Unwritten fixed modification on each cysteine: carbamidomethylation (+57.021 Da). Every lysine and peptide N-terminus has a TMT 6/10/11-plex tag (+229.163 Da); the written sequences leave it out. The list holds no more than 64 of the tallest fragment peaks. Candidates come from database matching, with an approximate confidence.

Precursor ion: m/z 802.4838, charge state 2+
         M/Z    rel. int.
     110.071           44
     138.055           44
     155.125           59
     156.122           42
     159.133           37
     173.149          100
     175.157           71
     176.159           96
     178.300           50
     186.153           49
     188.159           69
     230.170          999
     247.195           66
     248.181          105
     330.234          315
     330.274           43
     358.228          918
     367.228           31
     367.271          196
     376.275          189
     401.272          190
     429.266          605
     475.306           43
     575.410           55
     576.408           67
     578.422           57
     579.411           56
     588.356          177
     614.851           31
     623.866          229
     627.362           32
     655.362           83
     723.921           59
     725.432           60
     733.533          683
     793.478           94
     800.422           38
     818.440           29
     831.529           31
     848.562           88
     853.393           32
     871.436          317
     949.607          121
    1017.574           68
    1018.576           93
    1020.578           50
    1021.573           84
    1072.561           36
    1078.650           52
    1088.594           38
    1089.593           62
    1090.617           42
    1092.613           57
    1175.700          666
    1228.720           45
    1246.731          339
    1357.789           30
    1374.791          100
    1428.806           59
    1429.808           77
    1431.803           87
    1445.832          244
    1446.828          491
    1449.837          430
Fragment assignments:
y1	376.275
y2	733.533
y3	848.562
y4	949.607
y4 2+	475.306
y5	1078.650
y6	1175.700
y6 2+	588.356
y7	1246.731
b1	358.228
b2	429.266
b4	655.362
b6	871.436
b7 2+	614.851
y3-NH3	831.529
y7-H2O	1228.720
a1	330.234
a2	401.272
a4	627.362
p-H2O 2+	793.478
cleaved tag	230.170
Proposed peptide: QAPETDKK [0.99]
Calculated mass: 1602.9550 Da; Precursor error: -1.2 ppm; Intensity explained: 61%; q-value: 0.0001; Organism: Mus musculus; Order taken from the database: none

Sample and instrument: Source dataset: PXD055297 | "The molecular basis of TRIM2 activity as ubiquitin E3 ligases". Species listed for the study: Homo sapiens and Mus musculus. Recorded for this sample: method: TMT isobaric labelling, high pH reversed-phase fractionation, nanoLC-MS/MS DDA; fraction: fraction 11. The peptides result from digestion with trypsin. Fragmentation was carried out by HCD.